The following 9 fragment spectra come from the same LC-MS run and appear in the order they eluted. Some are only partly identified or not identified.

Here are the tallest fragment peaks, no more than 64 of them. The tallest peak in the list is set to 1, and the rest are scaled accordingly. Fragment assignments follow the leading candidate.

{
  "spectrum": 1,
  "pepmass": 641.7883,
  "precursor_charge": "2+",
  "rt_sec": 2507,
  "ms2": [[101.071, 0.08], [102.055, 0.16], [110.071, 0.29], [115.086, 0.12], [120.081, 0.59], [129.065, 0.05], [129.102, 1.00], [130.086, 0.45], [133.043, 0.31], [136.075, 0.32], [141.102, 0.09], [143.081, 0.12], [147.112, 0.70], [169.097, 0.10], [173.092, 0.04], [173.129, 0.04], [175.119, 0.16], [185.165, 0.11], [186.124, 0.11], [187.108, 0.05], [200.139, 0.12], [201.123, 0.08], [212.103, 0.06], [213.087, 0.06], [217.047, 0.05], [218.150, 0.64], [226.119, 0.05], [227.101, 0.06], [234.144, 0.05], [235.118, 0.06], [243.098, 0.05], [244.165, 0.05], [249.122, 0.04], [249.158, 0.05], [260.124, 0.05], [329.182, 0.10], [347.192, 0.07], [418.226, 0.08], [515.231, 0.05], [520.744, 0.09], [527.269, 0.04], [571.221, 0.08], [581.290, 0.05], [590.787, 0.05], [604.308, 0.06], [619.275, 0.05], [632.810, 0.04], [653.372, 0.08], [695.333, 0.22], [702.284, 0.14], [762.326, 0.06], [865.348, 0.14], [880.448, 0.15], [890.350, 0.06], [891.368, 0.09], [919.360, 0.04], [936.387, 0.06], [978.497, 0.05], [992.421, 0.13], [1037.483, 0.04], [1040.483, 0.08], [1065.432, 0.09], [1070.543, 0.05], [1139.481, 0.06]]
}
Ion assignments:
  101.071 imm(Q)
  102.055 imm(E)
  129.102 y1-H2O
  130.086 y1-NH3
  133.043 imm(C(cam))
  136.075 imm(Y)
  147.112 y1
  200.139 y2-H2O
  201.123 y2-NH3
  218.150 y2
  243.098 b2
  329.182 y3-H2O
  347.192 y3
  520.744 y8(2+)
  880.448 y7
  919.360 b7-NH3
  936.387 b7
  1040.483 y8
  1065.432 b8
Possible identities:
- [Formyl]-DVC[Carbamidomethyl]KNYQEAK, 80%

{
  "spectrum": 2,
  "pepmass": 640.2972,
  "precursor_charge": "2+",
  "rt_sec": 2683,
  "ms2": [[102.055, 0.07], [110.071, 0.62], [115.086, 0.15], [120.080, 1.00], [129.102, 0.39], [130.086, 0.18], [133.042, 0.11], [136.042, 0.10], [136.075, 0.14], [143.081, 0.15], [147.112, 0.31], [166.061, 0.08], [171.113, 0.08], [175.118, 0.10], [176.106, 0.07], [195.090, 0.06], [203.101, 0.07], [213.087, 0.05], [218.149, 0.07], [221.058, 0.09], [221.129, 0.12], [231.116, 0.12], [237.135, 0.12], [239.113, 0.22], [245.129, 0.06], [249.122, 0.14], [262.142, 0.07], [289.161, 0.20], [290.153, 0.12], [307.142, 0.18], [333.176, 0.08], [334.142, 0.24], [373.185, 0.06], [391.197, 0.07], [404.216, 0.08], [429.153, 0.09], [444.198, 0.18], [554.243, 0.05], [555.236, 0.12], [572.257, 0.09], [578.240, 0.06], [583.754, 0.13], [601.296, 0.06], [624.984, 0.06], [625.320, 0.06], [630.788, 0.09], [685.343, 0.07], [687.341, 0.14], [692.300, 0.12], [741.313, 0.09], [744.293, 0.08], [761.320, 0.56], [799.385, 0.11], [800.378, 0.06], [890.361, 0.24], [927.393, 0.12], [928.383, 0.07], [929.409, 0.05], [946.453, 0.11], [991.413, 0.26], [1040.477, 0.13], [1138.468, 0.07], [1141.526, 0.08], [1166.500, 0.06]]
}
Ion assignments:
  110.071 imm(H)
  120.080 imm(F)
  129.102 y1-H2O
  130.086 y1-NH3
  133.042 imm(C(cam))
  147.112 y1
  171.113 b2
  307.142 y2
  334.142 b3
  444.198 y3
  572.257 y4
  583.754 y9(2+)
  685.343 y5
  799.385 y6
  946.453 y7
  1166.500 y9
Possible identities:
- LGM[Dioxidation]FNIQHC[Carbamidomethyl]K, 90%
PTMs: dioxidation on M3 and carbamidomethylation on C9
Monoisotopic mass: 1278.5849 Da
Matched intensity: 42%

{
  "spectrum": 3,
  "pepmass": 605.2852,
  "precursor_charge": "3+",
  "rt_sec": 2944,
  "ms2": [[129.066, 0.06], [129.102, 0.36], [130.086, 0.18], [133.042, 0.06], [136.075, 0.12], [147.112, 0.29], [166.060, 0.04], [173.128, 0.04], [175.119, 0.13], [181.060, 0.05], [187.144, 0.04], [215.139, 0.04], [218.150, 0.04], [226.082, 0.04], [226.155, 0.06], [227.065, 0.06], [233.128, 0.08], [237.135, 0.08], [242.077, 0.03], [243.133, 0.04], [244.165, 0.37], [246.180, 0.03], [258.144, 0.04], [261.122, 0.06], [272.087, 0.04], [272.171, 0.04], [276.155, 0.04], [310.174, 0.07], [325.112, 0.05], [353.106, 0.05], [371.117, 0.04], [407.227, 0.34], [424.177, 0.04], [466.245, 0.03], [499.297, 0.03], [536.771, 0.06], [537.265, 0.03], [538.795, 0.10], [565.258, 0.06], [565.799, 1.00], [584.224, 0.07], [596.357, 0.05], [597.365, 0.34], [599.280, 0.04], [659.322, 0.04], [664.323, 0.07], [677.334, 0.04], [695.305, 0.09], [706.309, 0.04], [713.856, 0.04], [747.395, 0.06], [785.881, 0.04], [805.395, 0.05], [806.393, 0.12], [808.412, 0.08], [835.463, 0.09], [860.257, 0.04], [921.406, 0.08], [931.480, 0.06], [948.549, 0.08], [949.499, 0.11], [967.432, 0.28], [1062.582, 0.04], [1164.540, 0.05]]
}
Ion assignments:
  129.102 y1-H2O
  130.086 y1-NH3
  136.075 imm(Y)
  147.112 y1
  226.082 b2-H2O
  227.065 b2-NH3
  310.174 y2
  371.117 b4-NH3
  407.227 y3
  584.224 b6-H2O
  599.280 precursor-H2O(3+)
  664.323 y10(2+)
  695.305 b12-H2O(2+)
  713.856 y11(2+)
  785.881 y13(2+)
Possible identities:
- QDGSVDFGRKW[Oxidation]DPYK, 35%

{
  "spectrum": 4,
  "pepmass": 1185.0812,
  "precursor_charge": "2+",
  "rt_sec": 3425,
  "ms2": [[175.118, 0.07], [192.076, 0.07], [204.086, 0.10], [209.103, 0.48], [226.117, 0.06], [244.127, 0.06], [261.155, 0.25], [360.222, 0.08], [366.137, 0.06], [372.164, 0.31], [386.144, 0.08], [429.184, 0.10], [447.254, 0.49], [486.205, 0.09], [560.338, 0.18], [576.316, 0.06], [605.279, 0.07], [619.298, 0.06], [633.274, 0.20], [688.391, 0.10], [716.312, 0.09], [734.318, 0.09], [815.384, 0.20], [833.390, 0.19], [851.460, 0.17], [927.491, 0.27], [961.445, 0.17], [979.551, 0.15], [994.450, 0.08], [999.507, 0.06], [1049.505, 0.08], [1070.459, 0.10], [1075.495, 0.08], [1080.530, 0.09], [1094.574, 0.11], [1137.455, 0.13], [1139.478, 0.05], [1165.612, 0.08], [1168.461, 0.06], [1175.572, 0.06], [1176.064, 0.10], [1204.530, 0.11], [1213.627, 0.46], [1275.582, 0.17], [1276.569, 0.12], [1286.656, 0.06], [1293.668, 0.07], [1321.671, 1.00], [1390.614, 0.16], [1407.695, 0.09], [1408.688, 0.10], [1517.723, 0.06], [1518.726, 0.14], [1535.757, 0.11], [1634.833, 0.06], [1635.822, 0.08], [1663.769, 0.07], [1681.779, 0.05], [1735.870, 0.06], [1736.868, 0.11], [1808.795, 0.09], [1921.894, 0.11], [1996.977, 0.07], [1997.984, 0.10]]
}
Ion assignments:
  209.103 b2
  244.127 y2-NH3
  261.155 y2
  360.222 y3
  372.164 b3
  429.184 b4
  447.254 y4
  486.205 b5
  560.338 y5
  605.279 a6
  633.274 b6
  688.391 y6
  716.312 b7-H2O
  734.318 b7
  815.384 b8-H2O
  833.390 b8
  851.460 y7
  961.445 b9
  979.551 y8
  999.507 y18(2+)
  1075.495 b10
  1094.574 y9
  1165.612 y10
  1176.064 precursor-H2O(2+)
  1204.530 b11
  1275.582 b12
  1390.614 b13
  1408.688 y12
  1518.726 y13-H2O
  1635.822 y14
  1681.779 b15
  1736.868 y15
  1997.984 y18
Possible identities:
- AHYGGFTVQNEAN[Deamidated]KYQISVNK, 95%
PTMs: deamidation on N13
Monoisotopic mass: 2368.1448 Da
Matched intensity: 56%

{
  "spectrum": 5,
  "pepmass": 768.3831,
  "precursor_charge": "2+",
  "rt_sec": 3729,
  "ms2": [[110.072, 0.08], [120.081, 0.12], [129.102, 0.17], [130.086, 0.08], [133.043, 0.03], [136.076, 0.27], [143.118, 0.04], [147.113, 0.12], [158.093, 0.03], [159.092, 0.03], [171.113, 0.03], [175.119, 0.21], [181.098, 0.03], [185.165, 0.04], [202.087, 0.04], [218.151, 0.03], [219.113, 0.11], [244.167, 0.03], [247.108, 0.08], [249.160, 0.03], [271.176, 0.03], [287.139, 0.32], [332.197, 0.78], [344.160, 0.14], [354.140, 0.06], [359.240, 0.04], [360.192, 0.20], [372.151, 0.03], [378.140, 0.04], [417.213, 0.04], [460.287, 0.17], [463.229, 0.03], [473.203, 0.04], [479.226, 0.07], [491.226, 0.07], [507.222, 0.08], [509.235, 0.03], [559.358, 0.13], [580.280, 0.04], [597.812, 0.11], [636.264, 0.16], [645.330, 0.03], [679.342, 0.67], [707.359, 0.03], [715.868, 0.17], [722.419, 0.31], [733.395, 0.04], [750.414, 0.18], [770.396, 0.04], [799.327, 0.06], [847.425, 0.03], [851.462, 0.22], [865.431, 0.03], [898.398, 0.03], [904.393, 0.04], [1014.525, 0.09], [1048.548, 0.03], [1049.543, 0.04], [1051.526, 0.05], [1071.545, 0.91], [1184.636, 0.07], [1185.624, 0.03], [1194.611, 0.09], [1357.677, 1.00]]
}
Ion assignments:
  110.072 imm(H)
  129.102 y1-H2O
  130.086 y1-NH3
  136.076 imm(Y)
  147.113 y1
  218.151 y2
  354.140 b4-H2O
  372.151 b4
  770.396 b8
  847.425 y7-H2O
  865.431 y7
  1051.526 y9
Possible identities:
- [Formyl]-GQGTLSVVTM[Oxidation]YHAK, 35%

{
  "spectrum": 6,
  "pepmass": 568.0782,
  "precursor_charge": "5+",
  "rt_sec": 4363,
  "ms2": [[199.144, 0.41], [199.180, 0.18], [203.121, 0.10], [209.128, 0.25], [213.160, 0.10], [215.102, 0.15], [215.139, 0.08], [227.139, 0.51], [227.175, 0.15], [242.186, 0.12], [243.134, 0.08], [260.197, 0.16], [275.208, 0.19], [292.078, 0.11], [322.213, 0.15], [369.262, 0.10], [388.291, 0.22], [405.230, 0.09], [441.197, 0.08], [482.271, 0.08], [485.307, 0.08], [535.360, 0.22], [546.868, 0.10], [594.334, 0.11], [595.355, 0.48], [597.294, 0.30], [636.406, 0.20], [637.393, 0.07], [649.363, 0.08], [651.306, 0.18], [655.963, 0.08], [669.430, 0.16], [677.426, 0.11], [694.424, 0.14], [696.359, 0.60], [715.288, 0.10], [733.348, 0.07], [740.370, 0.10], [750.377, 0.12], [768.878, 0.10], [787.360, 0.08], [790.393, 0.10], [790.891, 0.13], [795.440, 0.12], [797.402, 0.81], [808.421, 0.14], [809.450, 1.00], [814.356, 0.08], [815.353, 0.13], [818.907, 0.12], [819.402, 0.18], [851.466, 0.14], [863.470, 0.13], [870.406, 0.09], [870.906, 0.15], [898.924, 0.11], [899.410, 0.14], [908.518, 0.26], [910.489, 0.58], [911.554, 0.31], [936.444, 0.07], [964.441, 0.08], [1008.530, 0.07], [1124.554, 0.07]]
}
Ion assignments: none
Possible identities: unidentified

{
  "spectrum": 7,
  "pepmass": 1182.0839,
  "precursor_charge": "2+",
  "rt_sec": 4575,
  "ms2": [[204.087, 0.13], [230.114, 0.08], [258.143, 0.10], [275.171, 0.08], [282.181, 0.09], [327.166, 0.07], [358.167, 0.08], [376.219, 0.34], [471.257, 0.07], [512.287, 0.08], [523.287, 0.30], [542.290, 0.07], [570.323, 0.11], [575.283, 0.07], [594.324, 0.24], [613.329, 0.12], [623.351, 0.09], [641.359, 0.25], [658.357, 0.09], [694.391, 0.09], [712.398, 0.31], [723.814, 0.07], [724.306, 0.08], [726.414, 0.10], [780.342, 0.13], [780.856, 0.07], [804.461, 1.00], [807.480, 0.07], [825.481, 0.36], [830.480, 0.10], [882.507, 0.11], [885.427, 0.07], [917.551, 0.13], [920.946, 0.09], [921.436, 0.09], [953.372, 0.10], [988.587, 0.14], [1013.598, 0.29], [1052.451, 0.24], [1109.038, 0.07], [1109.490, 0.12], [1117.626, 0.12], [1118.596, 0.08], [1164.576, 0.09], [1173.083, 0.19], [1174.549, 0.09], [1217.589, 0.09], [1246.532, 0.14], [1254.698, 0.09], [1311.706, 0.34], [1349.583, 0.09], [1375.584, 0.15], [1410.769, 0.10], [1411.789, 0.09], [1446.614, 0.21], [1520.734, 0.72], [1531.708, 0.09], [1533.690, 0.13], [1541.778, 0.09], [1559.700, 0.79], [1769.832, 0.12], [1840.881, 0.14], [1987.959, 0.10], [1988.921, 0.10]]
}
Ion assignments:
  230.114 int TQ
  258.143 y2-NH3
  275.171 y2
  282.181 int ALP
  327.166 b3
  376.219 y3
  523.287 y4
  575.283 b5
  594.324 y5
  658.357 int PLAFTQ
  723.814 b13(2+)
  780.342 b14(2+)
  804.461 y7
  885.427 b16(2+)
  917.551 y8
  920.946 b17(2+)
  953.372 b8
  988.587 y9
  1052.451 b9
  1109.038 b20(2+)
  1109.490 b10
  1117.626 y10
  1173.083 precursor-H2O(2+)
  1246.532 b11
  1254.698 y11
  1311.706 y12
  1375.584 b12
  1410.769 y13
  1446.614 b13
  1531.708 a14
  1559.700 b14
  1769.832 b16
  1840.881 b17
  1987.959 b18
Possible identities:
- [Delta:H(2)C(2)]-KGDTFSC[Carbamidomethyl]MVGHEALPLAFTQK, 60%

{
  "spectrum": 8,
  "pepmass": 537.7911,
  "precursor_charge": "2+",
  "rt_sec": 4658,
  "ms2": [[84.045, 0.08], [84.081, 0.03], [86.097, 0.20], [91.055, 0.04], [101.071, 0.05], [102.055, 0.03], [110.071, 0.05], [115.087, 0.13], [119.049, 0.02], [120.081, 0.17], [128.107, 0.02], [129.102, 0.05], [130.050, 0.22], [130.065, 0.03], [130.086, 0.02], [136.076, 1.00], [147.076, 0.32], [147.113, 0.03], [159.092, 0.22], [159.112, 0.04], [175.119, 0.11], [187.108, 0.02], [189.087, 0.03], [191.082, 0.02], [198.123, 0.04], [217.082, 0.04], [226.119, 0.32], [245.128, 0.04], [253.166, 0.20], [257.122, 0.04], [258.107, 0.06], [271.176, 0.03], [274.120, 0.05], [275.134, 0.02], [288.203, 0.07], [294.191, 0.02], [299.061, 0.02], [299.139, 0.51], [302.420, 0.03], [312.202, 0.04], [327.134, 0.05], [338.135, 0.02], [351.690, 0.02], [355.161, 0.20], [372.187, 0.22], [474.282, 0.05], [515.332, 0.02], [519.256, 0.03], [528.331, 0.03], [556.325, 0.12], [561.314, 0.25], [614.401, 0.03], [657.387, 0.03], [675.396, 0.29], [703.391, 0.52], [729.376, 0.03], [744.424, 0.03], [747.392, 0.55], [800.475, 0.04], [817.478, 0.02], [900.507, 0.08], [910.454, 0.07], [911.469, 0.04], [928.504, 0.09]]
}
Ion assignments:
  84.045 imm(Q-NH3)
  86.097 imm(L/I)
  101.071 imm(Q)
  120.081 imm(F)
  128.107 a1
  130.050 y1-NH3
  147.076 y1
  257.122 y2-H2O
  258.107 y2-NH3
  275.134 y2
  294.191 b2-H2O
  312.202 b2
  355.161 y3-NH3
  372.187 y3
  519.256 y4
  528.331 a4
  556.325 b4
  675.396 a5
  703.391 b5
  900.507 a7
  911.469 b7-NH3
  928.504 b7
Possible identities:
- [Acetyl]-IRPFFPQQ, 85%
PTMs: acetylation on the N-terminus
Monoisotopic mass: 1073.5658 Da
Matched intensity: 39%

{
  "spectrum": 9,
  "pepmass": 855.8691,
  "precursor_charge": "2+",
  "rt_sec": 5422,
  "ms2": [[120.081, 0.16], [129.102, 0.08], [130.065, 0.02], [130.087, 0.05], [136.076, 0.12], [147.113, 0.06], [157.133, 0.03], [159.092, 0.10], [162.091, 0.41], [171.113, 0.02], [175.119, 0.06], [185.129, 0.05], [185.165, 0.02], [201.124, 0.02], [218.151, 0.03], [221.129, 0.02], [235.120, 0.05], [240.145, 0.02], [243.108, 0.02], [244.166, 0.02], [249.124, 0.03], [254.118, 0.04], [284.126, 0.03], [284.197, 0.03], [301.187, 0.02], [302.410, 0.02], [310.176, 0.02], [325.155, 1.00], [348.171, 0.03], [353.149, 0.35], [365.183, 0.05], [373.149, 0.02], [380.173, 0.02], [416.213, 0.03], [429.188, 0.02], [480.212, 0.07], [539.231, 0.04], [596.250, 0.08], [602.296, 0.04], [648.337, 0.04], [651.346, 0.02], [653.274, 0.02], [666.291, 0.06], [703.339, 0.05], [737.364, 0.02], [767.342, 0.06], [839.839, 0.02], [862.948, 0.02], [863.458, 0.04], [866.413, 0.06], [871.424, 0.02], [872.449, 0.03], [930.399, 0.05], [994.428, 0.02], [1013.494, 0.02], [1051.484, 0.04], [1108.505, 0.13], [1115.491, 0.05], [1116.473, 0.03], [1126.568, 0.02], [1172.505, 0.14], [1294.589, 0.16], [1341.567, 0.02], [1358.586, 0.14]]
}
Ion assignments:
  129.102 y1-H2O
  130.087 y1-NH3
  136.076 imm(Y)
  147.113 y1
  159.092 imm(W)
  162.091 a1
  201.124 y2-NH3
  218.151 y2
  243.108 int GGQ
  301.187 y3-CH4SO
  325.155 a2
  353.149 b2
  365.183 y3
  416.213 y4-CH4SO
  429.188 int WGGQ
  480.212 y4
  539.231 b3
  596.250 b4
  602.296 y5-CH4SO
  653.274 b5
  666.291 y5
  703.339 y6-CH4SO
  767.342 y6
  930.399 y7
  1051.484 y9-CH4SO
  1108.505 y10-CH4SO
  1115.491 y9
  1172.505 y10
  1294.589 y11-CH4SO
  1341.567 y11-NH3
  1358.586 y11
Possible identities:
- [Delta:H(2)C(2)]-YYWGGQYTWDM[Oxidation]AK, 85%
PTMs: an acetaldehyde adduct on the N-terminus and oxidation on M11
Monoisotopic mass: 1709.7184 Da
Matched intensity: 77%

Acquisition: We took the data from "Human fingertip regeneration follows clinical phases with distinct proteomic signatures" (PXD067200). This one is from Homo sapiens. Sample conditions: material: wound fluid; clinical group: fingertip amputation wound; treatment: silicone finger cap. enzyme=trypsin. The instrument used was Q Exactive HF.